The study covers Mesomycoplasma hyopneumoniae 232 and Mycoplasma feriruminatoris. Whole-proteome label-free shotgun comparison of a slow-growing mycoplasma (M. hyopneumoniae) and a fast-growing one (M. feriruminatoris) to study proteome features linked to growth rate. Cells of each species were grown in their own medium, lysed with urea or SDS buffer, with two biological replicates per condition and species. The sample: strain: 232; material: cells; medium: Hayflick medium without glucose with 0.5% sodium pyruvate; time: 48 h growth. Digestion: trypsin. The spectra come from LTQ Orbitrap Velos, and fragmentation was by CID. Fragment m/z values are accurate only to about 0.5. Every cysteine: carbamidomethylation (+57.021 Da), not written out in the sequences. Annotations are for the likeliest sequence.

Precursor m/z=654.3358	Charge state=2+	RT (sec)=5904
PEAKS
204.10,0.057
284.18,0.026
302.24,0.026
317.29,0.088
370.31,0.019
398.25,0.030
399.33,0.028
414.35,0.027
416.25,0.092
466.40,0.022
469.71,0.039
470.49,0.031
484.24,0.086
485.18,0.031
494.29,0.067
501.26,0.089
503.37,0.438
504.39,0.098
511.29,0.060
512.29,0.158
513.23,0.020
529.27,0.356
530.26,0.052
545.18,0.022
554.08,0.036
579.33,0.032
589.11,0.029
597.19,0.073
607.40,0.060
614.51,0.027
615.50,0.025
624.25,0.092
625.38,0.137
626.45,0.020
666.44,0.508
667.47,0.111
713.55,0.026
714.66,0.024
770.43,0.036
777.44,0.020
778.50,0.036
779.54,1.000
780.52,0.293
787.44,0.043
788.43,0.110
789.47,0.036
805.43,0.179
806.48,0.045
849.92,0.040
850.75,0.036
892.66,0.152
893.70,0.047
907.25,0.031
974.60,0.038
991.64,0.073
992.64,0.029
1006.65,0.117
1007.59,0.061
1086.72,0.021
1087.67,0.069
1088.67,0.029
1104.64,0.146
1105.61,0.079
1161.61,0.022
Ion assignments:
  204.10 y2+
  317.29 y3+
  503.37 y4+
  666.44 y5+
  779.54 y6+
  892.66 y7+
  1006.65 y8+
  302.24 b3+
  416.25 b4+
  529.27 b5+
  805.43 b7+
  991.64 b8+
  1104.64 b9+
  1161.61 b10+
  284.18 b3-H2O+
  398.25 b4-H2O+
  511.29 b5-H2O+
  512.29 b5-NH3+
  624.25 b6-H2O+
  625.38 b6-NH3+
  787.44 b7-H2O+
  788.43 b7-NH3+
  1086.72 b9-H2O+
  1087.67 b9-NH3+
  501.26 a5+
  777.44 a7+
  504.39 y4+ isotope
  513.23 b5-NH3+ isotope
  530.26 b5+ isotope
  626.45 b6-NH3+ isotope
  667.47 y5+ isotope
  780.52 y6+ isotope
  789.47 b7-NH3+ isotope
  806.48 b7+ isotope
  893.70 y7+ isotope
  992.64 b8+ isotope
  1007.59 y8+ isotope
  1088.67 b9-NH3+ isotope
  1105.61 b9+ isotope
Shortlist:
#1 DGENILYWIGK (near certain)
Modifications: none; Chemical formula: C61H90N14O18; Calculated mass: 1306.6558 Da; Precursor error: +1.0 ppm; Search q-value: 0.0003; Protein's organism: Mesomycoplasma hyopneumoniae; Neutral mass: 1306.657 Da